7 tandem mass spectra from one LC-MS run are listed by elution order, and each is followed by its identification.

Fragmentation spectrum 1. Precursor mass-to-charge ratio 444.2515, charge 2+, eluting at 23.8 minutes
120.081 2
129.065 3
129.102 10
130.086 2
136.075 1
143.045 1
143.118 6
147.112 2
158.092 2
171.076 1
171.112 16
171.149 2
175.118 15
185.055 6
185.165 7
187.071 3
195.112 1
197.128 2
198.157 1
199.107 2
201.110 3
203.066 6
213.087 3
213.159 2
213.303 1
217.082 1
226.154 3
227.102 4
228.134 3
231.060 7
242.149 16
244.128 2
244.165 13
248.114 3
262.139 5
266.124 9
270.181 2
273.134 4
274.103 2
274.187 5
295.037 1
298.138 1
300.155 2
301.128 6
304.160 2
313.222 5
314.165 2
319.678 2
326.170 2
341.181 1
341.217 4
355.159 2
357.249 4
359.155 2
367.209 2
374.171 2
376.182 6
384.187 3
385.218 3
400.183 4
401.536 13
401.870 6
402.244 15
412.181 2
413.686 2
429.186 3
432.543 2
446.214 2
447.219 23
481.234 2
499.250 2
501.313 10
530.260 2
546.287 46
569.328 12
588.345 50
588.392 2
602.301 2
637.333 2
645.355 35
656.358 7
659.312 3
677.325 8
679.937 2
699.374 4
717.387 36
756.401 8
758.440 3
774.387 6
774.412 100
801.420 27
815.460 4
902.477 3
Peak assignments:
175.118 y1 +R
274.187 y2 +V
402.244 y3 +Q
501.313 y4 +V
588.345 y5 +S
717.387 y6 +E
774.412 y7 +G
171.112 b2 +LG
300.155 b3 +E
158.092 y1-NH3
385.218 y3-NH3
699.374 y6-H2O
756.401 y7-H2O
143.118 a2
274.103 internal-GES
Candidate: LGESVQVR [99%]
Intensity explained: 40%
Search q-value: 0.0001
Measured neutral mass: 886.488 Da

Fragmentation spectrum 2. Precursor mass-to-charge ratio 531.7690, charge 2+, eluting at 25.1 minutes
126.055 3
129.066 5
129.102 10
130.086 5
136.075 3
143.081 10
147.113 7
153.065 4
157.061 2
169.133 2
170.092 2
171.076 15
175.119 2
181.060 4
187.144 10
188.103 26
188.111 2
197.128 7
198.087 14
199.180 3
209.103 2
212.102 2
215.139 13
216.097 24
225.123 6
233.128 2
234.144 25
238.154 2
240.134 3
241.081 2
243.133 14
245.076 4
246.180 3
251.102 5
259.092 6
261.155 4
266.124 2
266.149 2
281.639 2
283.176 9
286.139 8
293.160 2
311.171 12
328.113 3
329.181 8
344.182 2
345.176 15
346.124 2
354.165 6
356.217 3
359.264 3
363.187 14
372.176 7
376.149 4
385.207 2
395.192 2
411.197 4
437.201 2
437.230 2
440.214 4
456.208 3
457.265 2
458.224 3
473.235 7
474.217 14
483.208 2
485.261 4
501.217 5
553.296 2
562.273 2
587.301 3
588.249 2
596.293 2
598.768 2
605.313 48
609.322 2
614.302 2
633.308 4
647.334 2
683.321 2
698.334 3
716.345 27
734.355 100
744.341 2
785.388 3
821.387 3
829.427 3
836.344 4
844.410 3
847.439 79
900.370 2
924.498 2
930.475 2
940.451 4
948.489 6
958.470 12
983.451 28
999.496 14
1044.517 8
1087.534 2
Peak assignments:
147.113 y1 +K
234.144 y2 +S
363.187 y3 +E
605.313 y5 +IE
734.355 y6 +E
847.439 y7 +I
948.489 y8 +T
216.097 b2 +NT
329.181 b3 +I
458.224 b4 +E
129.102 y1-H2O
130.086 y1-NH3
345.176 y3-H2O
474.217 y4-H2O
587.301 y5-H2O
716.345 y6-H2O
829.427 y7-H2O
930.475 y8-H2O
198.087 b2-H2O
311.171 b3-H2O
440.214 b4-H2O
553.296 b5-H2O
683.321 b6-NH3
188.103 a2
187.144 internal-TI-CO
197.128 internal-TI-H2O
215.139 internal-TI
225.123 internal-IE-H2O
241.081 internal-EE-H2O
243.133 internal-IE
259.092 internal-EE
328.113 internal-EES-H2O
344.182 internal-TIE
346.124 internal-EES
354.165 internal-EIE-H2O
356.217 internal-IEI
372.176 internal-EIE
457.265 internal-TIEI
485.261 internal-IEIE
501.217 internal-EIEE
Candidate: NTIEIEESK [99%]
Intensity explained: 69%
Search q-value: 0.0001
Measured neutral mass: 1061.523 Da

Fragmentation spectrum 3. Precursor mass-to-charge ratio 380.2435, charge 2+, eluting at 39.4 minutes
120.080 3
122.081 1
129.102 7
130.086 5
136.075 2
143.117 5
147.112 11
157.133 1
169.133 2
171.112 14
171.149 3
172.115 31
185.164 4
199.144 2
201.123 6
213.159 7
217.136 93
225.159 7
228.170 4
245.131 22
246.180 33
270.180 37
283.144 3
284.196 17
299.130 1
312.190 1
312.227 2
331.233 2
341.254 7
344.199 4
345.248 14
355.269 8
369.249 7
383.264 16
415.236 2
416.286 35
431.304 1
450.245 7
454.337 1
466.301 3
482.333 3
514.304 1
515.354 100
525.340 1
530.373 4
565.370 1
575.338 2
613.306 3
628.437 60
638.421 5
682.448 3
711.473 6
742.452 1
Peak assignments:
147.112 y1 +K
246.180 y2 +V
345.248 y3 +V
416.286 y4 +A
515.354 y5 +V
628.437 y6 +L
245.131 b2 +ML
344.199 b3 +V
415.236 b4 +A
514.304 b5 +V
129.102 y1-H2O
130.086 y1-NH3
228.170 y2-H2O
217.136 a2
143.117 internal-VA-CO
171.112 internal-VA
171.149 internal-VV-CO
185.164 internal-LV-CO
199.144 internal-VV
213.159 internal-LV
270.180 internal-VAV
284.196 internal-LVA
369.249 internal-VAVV
383.264 internal-LVAV
Candidate: MLVAVVK [99%]
Intensity explained: 81%
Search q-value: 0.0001
Measured neutral mass: 758.472 Da

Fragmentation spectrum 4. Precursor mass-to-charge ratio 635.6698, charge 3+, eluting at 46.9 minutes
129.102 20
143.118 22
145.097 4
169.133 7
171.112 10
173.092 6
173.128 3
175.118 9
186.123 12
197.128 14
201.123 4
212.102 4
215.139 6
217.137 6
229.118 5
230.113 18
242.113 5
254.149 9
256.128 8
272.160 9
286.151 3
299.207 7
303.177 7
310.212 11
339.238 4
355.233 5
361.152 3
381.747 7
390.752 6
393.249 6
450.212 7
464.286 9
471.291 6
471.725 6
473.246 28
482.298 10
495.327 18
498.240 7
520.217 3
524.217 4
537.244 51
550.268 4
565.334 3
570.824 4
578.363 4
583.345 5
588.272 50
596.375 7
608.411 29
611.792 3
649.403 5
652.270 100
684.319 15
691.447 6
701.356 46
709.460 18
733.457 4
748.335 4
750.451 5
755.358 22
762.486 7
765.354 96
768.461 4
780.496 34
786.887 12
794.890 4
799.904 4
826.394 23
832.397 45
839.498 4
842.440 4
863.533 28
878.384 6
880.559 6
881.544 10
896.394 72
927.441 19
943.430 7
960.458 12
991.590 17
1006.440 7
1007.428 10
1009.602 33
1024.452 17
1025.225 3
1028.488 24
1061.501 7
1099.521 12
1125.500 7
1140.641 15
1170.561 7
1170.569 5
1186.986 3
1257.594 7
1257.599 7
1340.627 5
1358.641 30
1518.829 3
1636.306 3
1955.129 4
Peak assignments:
175.118 y1 +R
303.177 y2 +Q
450.212 y3 +M[+15.9949]
537.244 y4 +S
652.270 y5 +D
765.354 y6 +L
896.394 y7 +M
1024.452 y8 +Q
1125.500 y9 +T
171.112 b2 +LG
299.207 b3 +K
495.327 b5 +PV
608.411 b6 +I
709.460 b7 +T
355.233 b7++
780.496 b8 +A
390.752 b8++
881.544 b9 +T
1009.602 b10 +Q
1140.641 b11 +M
570.824 b11++
286.151 y2-NH3
473.246 y4-CH4SO
520.217 y4-NH3
588.272 y5-CH4SO
701.356 y6-CH4SO
832.397 y7-CH4SO
878.384 y7-H2O
960.458 y8-CH4SO
1006.440 y8-H2O
1007.428 y8-NH3
1061.501 y9-CH4SO
794.890 y14-H2O++
691.447 b7-H2O
762.486 b8-H2O
381.747 b8-H2O++
863.533 b9-H2O
991.590 b10-H2O
143.118 a2
145.097 internal-TA-CO
169.133 internal-PV-CO
173.092 internal-TA
186.123 internal-GK
197.128 internal-PV
201.123 internal-LD-CO
212.102 internal-TQ-H2O
215.139 internal-IT
229.118 internal-LD
230.113 internal-TQ
310.212 internal-PVI
361.152 internal-TQM
482.298 internal-PVITA
583.345 internal-PVITAT
Candidate: LGKPVITATQMLDSM[+15.9949]QR [99%]
Intensity explained: 72%
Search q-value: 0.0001
Measured neutral mass: 1903.988 Da

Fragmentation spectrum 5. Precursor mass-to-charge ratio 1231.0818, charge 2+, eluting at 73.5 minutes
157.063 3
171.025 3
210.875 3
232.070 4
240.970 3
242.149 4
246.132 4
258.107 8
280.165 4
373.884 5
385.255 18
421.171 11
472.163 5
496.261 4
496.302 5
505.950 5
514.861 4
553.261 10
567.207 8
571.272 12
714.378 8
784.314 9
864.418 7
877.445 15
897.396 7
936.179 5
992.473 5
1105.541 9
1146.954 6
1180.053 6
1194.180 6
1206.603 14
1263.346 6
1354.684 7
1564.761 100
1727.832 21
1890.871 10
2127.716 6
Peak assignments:
385.255 y3 +PIR
714.378 y6 +DVD
877.445 y7 +Y
992.473 y8 +D
1105.541 y9 +L
1206.603 y10 +T
1564.761 y13 +PNF
1727.832 y14 +Y
864.418 y14++
1890.871 y15 +Y
571.272 b5
897.396 b7 +YY
553.261 b5-H2O
242.149 internal-IQ
258.107 internal-QE
421.171 internal-QEY
Candidate: EAIQEYYPNFTLDYDVDPIR [90%]
Intensity explained: 70%
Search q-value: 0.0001
Measured neutral mass: 2460.149 Da

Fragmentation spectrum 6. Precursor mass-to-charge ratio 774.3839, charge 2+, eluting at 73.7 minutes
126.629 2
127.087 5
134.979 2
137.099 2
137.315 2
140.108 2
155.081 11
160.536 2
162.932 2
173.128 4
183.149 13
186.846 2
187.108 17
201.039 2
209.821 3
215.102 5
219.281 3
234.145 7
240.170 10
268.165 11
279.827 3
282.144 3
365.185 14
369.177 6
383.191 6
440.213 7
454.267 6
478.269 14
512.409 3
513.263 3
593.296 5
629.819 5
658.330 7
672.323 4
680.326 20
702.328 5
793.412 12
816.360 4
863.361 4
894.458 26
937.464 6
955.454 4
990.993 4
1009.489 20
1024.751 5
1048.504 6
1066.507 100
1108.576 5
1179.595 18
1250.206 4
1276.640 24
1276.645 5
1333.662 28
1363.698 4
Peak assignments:
234.145 y2 +SK
365.185 y3 +M
478.269 y4 +L
593.296 y5 +D
680.326 y6 +S
793.412 y7 +L
894.458 y8 +T
1009.489 y9 +D
1066.507 y10 +G
1179.595 y11 +I
1276.645 y12 +P
1333.662 y13 +G
215.102 b2 +DV
369.177 b4 +GP
1048.504 y10-H2O
629.819 y12-H2O++
658.330 y13-H2O++
937.464 b10-H2O
187.108 a2
127.087 internal-GP-CO
155.081 internal-GP
268.165 internal-GPI
383.191 internal-PIGD
Candidate: DVGPIGDTLSDLMSK [99%]
Intensity explained: 72%
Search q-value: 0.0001
Measured neutral mass: 1546.753 Da

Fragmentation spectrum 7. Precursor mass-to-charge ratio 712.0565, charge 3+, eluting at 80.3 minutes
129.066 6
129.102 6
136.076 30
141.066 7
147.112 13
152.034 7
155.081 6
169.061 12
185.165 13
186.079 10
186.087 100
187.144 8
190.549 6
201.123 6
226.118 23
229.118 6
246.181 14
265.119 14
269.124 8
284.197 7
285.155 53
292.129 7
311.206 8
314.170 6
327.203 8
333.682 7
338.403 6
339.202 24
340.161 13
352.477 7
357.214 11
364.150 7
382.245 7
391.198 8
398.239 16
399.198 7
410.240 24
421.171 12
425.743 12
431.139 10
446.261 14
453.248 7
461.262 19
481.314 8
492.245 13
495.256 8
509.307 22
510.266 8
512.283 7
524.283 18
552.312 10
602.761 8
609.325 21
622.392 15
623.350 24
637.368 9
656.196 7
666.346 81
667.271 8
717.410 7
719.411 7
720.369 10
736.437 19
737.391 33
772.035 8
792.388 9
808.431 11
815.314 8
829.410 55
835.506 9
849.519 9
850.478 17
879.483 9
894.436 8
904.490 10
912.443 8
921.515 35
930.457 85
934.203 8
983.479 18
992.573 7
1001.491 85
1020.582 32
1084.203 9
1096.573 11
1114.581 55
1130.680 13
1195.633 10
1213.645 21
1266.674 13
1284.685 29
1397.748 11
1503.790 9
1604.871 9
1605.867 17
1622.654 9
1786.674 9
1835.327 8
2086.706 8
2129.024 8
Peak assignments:
147.112 y1 +K
246.181 y2 +V
446.261 y4 +AE
829.410 y7 +YGY
930.457 y8 +T
1001.491 y9 +A
1114.581 y10 +L
1213.645 y11 +V
1284.685 y12 +A
186.087 b2 +GQ
285.155 b3 +V
398.239 b4 +I
512.283 b5 +N
737.391 b8 +PGA
850.478 b9 +I
921.515 b10 +A
1020.582 b11 +V
129.102 y1-H2O
357.214 y3-H2O
912.443 y8-H2O
983.479 y9-H2O
492.245 y9-H2O++
1096.573 y10-H2O
1195.633 y11-H2O
1266.674 y12-H2O
1604.871 y16-H2O
169.061 b2-NH3
495.256 b5-NH3
720.369 b8-NH3
904.490 b10-NH3
129.066 internal-GA
155.081 internal-PG
201.123 internal-EV-CO
226.118 internal-PGA
229.118 internal-EV
265.119 internal-TY
269.124 internal-NPG
284.197 internal-IAV
292.129 internal-GYA
327.203 internal-VIN
339.202 internal-PGAI
340.161 internal-NPGA
364.150 internal-YAE
410.240 internal-PGAIA
421.171 internal-GYAE
509.307 internal-PGAIAV
136.076 Imm-Y
Candidate: GQVINPGAIAVLATYGYAEVK [99%]
Intensity explained: 63%
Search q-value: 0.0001
Measured neutral mass: 2133.148 Da

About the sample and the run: The sample material stems from Staphylococcus aureus. The protease here was trypsin. Acquisition was done on Q Exactive.